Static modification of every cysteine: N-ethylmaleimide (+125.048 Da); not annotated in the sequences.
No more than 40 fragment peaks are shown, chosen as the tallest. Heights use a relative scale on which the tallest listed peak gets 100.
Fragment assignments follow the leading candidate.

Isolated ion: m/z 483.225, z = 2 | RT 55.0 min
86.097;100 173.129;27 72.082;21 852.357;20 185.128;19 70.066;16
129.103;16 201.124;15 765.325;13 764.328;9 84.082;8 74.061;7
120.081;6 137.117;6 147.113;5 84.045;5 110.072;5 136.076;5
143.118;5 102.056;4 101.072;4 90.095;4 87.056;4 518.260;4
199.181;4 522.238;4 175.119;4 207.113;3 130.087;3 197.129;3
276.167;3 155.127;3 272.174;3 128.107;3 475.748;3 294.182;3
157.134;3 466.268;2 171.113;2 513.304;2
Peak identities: 147.113 = y(1); 294.182 = y(2); 522.238 = y(3); 765.325 = y(5); 852.357 = y(6); 201.124 = b(2); 129.103 = y(1)-H2O; 130.087 = y(1)-NH3; 173.129 = a(2); 84.045 = imm(E-H2O); 84.082 = imm(K-NH3); 86.097 = imm(L/I); 87.056 = imm(N); 102.056 = imm(E); 120.081 = imm(F)
Top hit: LSNECFK [strong]
Modifications: only the fixed ones
Formula: C42H64N10O14S
Intensity explained: 62%
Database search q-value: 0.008
Stretches of unproven order: N3-E4

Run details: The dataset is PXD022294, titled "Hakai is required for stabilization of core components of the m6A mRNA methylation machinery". The sample material stems from Drosophila melanogaster. The sample: strain: S2R+; material: cells; silac mix: Hakai knockdown (heavy) vs lacZ control knockdown (light), forward. Digestion of the proteins employed trypsin. Acquired on Q Exactive Plus with HCD.